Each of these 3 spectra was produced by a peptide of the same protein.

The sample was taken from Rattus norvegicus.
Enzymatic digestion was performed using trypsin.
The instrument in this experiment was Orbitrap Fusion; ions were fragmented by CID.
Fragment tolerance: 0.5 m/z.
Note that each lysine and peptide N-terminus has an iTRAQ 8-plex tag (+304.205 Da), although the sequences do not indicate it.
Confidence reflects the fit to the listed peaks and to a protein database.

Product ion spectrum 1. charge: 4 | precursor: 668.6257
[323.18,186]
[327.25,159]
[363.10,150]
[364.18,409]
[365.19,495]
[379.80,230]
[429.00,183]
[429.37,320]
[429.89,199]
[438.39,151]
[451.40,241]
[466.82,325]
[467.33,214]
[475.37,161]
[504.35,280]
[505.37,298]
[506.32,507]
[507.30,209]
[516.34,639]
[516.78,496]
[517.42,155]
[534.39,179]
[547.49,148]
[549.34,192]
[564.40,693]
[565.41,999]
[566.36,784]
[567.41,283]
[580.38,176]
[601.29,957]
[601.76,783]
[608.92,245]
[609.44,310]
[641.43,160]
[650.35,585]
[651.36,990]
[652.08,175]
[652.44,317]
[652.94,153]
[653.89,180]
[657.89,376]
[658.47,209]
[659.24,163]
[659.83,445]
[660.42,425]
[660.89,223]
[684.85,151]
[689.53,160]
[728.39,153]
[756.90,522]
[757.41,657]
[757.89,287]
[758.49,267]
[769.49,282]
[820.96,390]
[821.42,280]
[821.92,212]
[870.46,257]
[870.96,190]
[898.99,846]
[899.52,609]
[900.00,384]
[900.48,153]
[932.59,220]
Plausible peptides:
1) LTAVSVGVQGSGWGWLGFNK [confident, 99%]
What each peak is:
- 565.41: y2
- 898.99: y14^2+
- 756.90: y11^2+
- 820.96: y12^2+
- 769.49: y4
- 870.46: y13^2+
- 608.92: b10^2+
- 451.40: y1
- 932.59: b7
- 689.53: b4
- 728.39: y10^2+

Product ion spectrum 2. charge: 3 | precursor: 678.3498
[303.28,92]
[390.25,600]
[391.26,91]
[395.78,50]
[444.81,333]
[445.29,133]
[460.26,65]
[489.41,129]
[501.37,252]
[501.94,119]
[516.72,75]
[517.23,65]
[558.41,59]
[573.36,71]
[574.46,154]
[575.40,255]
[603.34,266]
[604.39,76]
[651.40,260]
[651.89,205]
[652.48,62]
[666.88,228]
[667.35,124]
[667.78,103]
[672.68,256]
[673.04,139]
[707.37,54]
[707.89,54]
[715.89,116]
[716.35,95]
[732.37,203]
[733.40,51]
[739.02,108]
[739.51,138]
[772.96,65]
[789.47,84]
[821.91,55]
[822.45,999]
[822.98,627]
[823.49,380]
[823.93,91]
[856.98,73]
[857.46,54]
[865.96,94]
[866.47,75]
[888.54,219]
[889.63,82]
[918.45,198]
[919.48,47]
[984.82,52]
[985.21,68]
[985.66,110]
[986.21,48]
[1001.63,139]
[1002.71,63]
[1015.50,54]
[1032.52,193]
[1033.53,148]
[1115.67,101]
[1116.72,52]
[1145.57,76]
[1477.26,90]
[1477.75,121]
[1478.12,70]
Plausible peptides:
1) AIWNVINWENVSQR [confident, 99%]
What each peak is:
- 822.45: b11^2+
- 390.25: y3
- 444.81: b5^2+
- 603.34: y5
- 651.40: b8^2+
- 672.68: precursor-H2O^3+
- 501.37: b6^2+
- 888.54: b5
- 732.37: y6
- 918.45: y7
- 1032.52: y8
- 1033.53: y8 iso1
- 1001.63: b6
- 489.41: b2 or y4
- 715.89: b9^2+
- 1115.67: b7
- 865.96: b12^2+
- 303.28: y2
- 391.26: y3 iso1
- 789.47: b4
- 889.63: b5 iso1
- 604.39: y5 iso1
- 1145.57: y9
- 516.72: y8^2+
- 856.98: b12-H2O^2+
- 573.36: y9^2+
- 1002.71: b6 iso1
- 558.41: b7^2+
- 1015.50: y8-NH3
- 1116.72: b7 iso1
- 733.40: y6 iso1
- 919.48: y7 iso1

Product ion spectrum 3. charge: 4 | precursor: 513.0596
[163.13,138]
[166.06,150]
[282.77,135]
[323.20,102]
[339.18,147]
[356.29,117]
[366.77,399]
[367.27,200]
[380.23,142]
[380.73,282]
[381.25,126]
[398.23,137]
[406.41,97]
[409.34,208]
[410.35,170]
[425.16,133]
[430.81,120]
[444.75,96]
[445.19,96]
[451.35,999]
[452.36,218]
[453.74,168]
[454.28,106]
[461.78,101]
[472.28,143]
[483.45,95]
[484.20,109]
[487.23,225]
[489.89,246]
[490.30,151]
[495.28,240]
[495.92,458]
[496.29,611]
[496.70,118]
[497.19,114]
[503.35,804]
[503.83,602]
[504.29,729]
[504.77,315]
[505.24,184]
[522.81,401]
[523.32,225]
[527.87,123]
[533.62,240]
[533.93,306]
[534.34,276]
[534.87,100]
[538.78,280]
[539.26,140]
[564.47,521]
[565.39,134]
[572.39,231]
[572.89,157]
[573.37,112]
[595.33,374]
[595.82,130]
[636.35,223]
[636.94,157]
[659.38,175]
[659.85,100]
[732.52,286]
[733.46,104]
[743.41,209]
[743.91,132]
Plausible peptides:
1) GDVTTQVALQPALK [confident, 99%]
What each peak is:
- 451.35: y1
- 503.35: b7^2+
- 564.47: y2
- 522.81: y7^2+
- 366.77: y4^2+
- 595.33: b9^2+
- 732.52: y4
- 538.78: b8^2+
- 572.39: y8^2+
- 636.35: y9^2+
- 452.36: y1 iso1
- 743.41: b12^2+
- 659.38: b10^2+ or b4-H2O
- 565.39: y2 iso1
- 733.46: y4 iso1

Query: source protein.
Superoxide dismutase [Mn], mitochondrial (Sod2, P07895).

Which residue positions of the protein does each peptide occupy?
GDVTTQVALQPALK (76-89), LTAVSVGVQGSGWGWLGFNK (135-154), AIWNVINWENVSQR (203-216).

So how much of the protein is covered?
Out of 222 residues, 48; that is 22%.